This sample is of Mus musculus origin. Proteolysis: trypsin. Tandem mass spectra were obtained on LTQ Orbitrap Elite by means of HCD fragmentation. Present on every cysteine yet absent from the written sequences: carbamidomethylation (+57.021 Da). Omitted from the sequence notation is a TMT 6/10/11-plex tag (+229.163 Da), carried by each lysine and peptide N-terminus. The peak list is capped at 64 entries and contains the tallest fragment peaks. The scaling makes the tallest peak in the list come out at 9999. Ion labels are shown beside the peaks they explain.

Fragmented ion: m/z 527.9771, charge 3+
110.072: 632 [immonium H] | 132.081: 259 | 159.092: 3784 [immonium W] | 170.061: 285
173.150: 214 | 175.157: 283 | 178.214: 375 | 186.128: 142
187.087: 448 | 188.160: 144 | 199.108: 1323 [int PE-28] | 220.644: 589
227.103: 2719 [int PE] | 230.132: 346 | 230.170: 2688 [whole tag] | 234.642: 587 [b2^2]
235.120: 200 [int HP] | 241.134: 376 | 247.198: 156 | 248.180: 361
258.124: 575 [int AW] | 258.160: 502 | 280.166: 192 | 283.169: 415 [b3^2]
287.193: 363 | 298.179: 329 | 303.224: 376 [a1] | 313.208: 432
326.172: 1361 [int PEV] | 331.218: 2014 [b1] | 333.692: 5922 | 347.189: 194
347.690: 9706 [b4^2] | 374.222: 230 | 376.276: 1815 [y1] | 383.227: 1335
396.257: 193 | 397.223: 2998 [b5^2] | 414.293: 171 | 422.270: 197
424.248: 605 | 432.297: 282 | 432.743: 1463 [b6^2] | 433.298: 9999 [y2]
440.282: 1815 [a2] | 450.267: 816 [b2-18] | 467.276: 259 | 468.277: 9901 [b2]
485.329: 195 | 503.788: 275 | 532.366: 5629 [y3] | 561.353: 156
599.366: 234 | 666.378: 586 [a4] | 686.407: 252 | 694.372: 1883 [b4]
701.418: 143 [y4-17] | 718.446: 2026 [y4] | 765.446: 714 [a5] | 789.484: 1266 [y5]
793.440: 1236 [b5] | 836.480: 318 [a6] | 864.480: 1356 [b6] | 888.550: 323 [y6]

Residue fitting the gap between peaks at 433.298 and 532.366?
The difference is 99.068, which corresponds to valine (V), residue mass 99.068.

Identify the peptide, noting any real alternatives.
1. THPEVAWVGK, probability 0.99

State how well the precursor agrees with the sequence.
Error in ppm: +0.9 (calculated m/z 527.9766).